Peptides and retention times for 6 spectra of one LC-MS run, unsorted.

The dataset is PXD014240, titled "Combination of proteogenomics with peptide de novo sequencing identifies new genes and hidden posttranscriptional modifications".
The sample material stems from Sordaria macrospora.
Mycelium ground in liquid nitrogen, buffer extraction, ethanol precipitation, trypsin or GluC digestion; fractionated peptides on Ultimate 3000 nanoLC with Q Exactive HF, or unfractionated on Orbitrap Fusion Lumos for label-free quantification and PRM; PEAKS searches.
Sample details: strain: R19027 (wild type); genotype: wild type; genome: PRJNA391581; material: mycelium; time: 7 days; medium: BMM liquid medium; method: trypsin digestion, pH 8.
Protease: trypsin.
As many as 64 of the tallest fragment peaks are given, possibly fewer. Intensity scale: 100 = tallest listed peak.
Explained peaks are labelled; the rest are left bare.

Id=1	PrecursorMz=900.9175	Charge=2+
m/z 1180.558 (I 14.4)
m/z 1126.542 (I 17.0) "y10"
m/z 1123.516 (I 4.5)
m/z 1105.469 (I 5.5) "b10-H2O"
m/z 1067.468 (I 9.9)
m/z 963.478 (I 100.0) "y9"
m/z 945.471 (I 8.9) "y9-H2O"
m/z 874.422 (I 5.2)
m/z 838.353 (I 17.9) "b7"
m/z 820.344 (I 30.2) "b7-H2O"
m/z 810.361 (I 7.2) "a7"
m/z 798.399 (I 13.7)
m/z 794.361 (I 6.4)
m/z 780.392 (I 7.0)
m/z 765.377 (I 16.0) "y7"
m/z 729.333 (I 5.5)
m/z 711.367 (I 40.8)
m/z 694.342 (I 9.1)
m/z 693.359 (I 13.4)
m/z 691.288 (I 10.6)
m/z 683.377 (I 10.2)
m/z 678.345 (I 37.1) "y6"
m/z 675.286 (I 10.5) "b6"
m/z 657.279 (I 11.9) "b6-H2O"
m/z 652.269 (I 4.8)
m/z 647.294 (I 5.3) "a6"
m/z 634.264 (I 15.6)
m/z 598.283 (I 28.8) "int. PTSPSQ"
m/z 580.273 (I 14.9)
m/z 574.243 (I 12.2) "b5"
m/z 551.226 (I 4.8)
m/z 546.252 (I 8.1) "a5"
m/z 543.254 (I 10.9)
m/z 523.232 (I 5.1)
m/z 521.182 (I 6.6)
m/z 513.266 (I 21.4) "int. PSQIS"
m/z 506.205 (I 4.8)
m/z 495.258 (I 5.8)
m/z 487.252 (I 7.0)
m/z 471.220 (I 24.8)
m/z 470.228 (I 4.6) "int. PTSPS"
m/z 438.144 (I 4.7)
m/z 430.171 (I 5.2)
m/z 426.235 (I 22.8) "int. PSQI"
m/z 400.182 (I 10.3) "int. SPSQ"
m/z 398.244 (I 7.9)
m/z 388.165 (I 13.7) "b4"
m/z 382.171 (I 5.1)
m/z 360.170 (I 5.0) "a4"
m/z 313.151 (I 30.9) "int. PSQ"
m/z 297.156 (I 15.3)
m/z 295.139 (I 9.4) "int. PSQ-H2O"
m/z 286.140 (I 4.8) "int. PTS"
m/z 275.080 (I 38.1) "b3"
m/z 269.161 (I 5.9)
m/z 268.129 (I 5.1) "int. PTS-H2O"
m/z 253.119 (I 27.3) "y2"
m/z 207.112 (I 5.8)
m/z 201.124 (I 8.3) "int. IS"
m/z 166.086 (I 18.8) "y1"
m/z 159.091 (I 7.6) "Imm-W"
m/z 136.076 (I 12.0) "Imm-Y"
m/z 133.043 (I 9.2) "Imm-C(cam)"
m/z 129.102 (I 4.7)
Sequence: GGC[Carbamidomethyl]IWTYPTSPSQISF
Chance of being right: 99%
Other possibilities: nothing close
Elution time: 90.6 minutes

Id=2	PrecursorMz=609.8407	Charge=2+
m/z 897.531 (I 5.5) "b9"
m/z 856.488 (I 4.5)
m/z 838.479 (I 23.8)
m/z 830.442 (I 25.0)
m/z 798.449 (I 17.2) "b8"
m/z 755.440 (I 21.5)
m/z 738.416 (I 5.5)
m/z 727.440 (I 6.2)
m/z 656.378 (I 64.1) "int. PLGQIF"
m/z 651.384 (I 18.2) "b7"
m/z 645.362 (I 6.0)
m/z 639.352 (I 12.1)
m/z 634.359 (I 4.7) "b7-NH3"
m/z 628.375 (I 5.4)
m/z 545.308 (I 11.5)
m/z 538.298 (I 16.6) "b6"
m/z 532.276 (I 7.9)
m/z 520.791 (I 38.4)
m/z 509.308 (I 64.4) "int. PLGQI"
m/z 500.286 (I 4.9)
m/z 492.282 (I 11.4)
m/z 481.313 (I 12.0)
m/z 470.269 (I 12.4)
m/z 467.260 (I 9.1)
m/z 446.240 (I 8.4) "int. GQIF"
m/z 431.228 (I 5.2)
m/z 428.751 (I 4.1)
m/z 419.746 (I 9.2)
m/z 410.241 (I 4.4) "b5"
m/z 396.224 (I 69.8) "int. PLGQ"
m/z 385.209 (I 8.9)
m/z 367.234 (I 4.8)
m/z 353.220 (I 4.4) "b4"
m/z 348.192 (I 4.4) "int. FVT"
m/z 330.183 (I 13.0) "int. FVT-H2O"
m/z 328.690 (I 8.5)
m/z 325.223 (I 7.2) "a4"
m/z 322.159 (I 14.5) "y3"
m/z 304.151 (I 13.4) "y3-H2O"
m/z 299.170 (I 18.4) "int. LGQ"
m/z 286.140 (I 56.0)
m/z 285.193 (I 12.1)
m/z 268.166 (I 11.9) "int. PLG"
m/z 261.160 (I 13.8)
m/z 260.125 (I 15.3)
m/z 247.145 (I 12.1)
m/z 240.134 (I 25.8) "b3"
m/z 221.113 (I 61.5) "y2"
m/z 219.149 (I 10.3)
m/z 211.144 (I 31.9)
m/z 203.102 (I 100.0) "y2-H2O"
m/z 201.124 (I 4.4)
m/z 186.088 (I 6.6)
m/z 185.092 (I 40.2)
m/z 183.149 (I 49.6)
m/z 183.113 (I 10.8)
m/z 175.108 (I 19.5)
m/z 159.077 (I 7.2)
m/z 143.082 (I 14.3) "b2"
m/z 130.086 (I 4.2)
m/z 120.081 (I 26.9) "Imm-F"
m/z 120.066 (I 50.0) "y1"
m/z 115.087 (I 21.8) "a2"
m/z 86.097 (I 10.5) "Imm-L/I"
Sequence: AAPLGQIFVTTT
Chance of being right: 99%
Other possibilities: nothing close
Elution time: 77.4 minutes

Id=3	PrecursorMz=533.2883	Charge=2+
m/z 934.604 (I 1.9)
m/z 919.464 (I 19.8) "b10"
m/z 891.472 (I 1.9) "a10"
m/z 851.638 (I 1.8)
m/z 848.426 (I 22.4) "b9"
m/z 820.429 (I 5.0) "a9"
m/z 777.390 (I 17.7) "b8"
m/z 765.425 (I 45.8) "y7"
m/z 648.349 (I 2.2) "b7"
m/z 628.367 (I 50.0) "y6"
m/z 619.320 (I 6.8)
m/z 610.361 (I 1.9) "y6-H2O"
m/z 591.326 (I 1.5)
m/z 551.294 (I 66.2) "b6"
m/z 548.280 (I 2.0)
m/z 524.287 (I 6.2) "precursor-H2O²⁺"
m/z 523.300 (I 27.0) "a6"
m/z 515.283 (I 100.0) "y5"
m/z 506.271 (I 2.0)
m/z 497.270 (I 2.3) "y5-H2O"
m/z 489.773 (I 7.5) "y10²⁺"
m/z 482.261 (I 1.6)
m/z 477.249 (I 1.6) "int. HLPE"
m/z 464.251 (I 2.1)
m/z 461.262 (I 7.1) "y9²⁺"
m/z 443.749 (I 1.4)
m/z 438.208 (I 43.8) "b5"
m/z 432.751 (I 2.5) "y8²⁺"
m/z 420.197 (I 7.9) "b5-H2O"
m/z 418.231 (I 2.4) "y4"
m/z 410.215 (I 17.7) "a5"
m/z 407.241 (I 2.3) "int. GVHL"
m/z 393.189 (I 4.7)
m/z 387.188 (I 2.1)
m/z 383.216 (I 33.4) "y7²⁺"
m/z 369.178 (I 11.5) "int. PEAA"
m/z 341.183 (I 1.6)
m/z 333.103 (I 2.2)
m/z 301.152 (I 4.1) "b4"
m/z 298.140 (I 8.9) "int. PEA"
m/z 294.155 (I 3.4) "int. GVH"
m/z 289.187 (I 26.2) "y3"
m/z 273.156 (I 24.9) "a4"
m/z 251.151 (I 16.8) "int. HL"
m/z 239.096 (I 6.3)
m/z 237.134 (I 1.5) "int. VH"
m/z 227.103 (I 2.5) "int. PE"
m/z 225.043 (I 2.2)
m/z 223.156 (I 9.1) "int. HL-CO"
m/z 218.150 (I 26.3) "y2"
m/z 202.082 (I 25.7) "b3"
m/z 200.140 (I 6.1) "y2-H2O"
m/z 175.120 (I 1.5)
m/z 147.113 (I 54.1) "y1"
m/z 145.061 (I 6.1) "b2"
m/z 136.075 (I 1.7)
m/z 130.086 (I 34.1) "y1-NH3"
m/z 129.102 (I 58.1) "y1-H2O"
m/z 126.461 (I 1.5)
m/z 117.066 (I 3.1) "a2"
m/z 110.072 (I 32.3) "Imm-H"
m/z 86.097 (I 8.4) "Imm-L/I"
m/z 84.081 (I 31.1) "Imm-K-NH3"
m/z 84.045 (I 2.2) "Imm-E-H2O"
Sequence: SGGVHLPEAAK
Chance of being right: 99%
Other possibilities: nothing close
Elution time: 12.6 minutes

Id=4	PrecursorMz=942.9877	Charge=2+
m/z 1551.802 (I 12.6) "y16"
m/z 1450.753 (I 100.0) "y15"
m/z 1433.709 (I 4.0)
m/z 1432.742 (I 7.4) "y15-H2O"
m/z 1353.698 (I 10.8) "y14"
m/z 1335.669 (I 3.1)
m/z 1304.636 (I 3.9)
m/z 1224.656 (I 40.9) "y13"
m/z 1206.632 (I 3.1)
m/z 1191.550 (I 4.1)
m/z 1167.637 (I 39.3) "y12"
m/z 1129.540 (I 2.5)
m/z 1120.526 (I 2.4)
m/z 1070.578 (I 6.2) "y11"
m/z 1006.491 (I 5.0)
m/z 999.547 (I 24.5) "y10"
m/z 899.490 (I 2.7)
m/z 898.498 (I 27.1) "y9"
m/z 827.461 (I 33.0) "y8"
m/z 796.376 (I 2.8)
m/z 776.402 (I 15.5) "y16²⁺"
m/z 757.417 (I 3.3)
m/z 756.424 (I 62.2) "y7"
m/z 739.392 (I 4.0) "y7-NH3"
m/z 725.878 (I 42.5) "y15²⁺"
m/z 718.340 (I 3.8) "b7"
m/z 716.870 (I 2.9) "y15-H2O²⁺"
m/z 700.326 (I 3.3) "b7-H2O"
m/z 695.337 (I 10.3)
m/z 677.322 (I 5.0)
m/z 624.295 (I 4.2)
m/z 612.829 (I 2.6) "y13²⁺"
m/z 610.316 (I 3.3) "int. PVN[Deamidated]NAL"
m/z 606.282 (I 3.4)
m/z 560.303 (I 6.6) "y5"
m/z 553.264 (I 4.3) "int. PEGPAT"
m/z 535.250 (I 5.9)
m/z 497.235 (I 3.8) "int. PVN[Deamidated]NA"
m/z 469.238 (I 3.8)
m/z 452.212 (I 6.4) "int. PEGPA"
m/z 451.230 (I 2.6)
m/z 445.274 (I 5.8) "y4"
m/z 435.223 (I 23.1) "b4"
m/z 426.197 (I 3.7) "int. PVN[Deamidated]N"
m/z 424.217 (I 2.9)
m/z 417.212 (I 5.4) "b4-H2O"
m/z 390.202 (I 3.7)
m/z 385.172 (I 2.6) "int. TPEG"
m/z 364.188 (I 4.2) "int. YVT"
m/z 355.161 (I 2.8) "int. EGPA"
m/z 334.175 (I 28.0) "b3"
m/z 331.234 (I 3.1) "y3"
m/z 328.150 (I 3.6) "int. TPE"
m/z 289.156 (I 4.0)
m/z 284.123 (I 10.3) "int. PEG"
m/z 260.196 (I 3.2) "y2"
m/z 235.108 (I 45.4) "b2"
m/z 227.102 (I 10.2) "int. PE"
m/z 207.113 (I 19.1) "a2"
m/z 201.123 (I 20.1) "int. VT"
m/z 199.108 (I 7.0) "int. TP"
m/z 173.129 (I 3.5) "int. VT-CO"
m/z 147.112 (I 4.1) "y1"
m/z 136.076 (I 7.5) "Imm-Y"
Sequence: AYVTPEGPATAAPVN[Deamidated]NALK
Chance of being right: 95%
Other possibilities: nothing close
Elution time: 50.7 minutes

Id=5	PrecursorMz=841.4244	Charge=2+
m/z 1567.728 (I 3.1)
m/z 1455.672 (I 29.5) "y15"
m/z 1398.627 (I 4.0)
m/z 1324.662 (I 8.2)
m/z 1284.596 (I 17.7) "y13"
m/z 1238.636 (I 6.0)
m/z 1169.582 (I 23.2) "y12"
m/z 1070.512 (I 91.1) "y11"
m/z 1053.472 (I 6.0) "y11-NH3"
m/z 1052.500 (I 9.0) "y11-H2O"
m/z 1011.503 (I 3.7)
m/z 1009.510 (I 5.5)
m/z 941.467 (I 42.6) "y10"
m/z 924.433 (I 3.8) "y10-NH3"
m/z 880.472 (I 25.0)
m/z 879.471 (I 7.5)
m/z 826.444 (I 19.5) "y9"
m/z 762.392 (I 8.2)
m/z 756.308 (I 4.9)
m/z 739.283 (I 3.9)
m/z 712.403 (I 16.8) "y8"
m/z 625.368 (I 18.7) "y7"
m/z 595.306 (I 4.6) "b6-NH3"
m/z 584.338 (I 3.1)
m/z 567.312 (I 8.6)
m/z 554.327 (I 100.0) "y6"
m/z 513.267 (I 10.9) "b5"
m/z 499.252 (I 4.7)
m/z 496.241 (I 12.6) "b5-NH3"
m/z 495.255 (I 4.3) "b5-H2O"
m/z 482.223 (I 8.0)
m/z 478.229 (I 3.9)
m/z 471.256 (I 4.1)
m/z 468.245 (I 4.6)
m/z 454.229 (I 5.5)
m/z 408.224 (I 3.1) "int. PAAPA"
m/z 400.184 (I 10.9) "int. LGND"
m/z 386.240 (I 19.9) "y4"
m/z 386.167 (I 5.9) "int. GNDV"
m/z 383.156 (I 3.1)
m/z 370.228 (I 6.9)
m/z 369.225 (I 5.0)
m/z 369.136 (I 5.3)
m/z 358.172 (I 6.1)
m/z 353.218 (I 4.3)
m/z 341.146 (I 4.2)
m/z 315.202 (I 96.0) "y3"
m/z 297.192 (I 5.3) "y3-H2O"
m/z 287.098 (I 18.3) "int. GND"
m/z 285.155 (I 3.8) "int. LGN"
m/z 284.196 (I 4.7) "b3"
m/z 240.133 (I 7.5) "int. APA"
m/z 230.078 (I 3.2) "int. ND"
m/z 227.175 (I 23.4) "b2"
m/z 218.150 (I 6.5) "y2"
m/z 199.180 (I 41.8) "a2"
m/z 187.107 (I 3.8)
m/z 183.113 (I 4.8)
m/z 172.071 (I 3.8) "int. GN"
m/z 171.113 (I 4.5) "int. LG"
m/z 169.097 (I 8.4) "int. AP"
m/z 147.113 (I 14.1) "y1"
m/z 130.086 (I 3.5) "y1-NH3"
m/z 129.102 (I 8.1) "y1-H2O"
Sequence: LLGNDVEDNSAPAAPAK
Chance of being right: 99%
Other possibilities: nothing close
Elution time: 34.3 minutes

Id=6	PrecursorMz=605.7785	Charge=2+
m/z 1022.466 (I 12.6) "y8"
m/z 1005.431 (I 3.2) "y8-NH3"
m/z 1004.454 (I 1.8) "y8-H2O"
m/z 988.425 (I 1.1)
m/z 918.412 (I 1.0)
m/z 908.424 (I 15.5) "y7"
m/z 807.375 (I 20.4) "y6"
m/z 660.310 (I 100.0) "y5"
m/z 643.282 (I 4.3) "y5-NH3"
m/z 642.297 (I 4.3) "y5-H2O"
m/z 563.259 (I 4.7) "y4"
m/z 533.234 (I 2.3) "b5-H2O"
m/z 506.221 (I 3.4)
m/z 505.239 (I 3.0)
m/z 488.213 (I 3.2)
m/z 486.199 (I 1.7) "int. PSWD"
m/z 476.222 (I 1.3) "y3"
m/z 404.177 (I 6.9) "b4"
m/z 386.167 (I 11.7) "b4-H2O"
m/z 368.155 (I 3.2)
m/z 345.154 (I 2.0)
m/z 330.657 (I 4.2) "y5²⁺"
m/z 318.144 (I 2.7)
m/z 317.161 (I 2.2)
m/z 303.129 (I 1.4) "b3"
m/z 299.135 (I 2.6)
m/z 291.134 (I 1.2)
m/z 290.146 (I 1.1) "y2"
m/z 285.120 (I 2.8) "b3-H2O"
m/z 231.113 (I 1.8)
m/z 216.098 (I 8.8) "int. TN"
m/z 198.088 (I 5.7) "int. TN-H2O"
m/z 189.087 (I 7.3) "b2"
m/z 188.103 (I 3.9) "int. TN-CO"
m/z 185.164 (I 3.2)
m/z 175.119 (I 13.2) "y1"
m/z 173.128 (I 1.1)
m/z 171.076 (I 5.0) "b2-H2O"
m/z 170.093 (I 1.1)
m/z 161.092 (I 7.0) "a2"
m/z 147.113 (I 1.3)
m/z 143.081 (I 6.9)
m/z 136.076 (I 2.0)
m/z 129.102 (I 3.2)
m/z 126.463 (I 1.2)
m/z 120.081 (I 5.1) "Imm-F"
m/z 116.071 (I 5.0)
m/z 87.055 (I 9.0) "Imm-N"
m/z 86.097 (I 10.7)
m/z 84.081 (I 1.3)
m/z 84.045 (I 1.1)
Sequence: STNTFPSWDR
Chance of being right: 99%
Other possibilities: nothing close
Elution time: 38.6 minutes